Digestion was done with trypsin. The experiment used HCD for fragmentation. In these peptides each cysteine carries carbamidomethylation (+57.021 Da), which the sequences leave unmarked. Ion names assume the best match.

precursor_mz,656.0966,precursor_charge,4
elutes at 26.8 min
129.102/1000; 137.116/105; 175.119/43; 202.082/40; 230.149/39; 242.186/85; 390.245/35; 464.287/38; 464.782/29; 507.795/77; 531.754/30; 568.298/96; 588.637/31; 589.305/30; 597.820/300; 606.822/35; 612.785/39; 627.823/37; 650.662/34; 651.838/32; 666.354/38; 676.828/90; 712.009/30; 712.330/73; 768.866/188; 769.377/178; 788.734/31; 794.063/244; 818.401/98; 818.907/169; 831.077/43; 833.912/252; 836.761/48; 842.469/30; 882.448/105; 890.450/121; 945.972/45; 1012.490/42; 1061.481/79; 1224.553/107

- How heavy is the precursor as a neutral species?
  That works out to 2620.357 Da: (m/z − 1.00728) × 4.

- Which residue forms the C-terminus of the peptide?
  Residue: arginine (R).

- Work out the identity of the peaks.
  * 175.119 = y1+ +R
* 390.245 = y3+ +KS
* 666.354 = y5+ +FE
* 1061.481 = y8+ +HEE
* 1224.553 = y9+ +Y
* 612.785 = y9++
* 676.828 = y10++ +K
* 833.912 = y13++ +SNI
* 890.450 = y14++ +I
* 794.063 = y19+++
* 836.761 = y20+++ +K
* 627.823 = y20++++
* 242.186 = b2+ +IK
* 842.469 = b7+
* 945.972 = y15-NH3++
* 651.838 = prec-NH3++++

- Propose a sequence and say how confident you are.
  * IKKTQDQISNIKYHEEFEKSR [very high, 99%]